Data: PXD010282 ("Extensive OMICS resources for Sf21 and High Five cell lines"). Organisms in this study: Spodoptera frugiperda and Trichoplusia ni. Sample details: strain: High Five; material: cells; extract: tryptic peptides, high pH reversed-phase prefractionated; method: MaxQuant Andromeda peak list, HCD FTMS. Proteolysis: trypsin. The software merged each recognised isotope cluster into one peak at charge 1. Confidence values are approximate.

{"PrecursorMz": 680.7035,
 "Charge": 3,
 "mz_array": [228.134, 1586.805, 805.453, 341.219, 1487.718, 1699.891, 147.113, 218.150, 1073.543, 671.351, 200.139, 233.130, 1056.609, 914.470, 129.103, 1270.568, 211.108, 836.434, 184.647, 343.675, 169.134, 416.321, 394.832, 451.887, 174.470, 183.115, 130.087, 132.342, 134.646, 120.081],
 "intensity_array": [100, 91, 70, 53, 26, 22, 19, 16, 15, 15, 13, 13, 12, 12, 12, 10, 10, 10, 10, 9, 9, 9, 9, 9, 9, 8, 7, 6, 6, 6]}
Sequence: INLIVNATQMHPVYLDAK (0.90)
Theoretical neutral mass: 2039.0874 Da | Share of listed intensity explained: 74% | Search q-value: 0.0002 | Measured neutral mass: 2039.089 Da
Peaks accounted for: 129.103 -> y1-H2O; 130.087 -> y1-NH3; 147.113 -> y1; 200.139 -> a2; 211.108 -> b2-NH3; 218.150 -> y2; 228.134 -> b2; 341.219 -> b3; 805.453 -> y7; 1073.543 -> y9; 1487.718 -> y13; 1586.805 -> y14; 1699.891 -> y15